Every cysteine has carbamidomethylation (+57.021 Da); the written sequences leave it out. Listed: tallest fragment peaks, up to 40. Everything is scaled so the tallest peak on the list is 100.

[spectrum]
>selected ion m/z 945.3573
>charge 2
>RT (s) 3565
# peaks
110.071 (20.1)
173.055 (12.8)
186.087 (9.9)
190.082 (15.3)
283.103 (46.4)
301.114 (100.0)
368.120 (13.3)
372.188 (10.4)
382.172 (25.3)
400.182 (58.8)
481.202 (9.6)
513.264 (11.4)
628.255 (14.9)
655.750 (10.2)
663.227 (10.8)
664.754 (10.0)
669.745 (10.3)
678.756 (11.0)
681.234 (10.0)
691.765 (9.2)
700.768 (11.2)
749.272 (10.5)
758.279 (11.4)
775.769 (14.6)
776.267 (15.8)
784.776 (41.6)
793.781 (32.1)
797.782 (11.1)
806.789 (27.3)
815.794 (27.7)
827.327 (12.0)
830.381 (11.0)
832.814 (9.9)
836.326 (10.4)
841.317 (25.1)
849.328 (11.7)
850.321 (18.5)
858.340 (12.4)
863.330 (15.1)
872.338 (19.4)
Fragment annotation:
110.071 → Imm-H
173.055 → b2+
186.087 → int GQ
283.103 → b3-H2O+
301.114 → b3+
368.120 → int HDD
372.188 → a4+
382.172 → b4-H2O+
400.182 → b4+
481.202 → int HDDL
513.264 → b5+
628.255 → y5+
850.321 → y14-H2O++
Match: DGQVINETSQHHDDLE + an iron(III) ion in place of three protons (+52.911 Da) (site open)
Posterior probability: 40%
Precursor neutral mass: 1888.700 Da

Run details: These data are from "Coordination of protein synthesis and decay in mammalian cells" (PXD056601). This sample is of Mus musculus origin. The protease here was trypsin. The measurements used Orbitrap Exploris 480 as the mass spectrometer and HCD for fragmentation.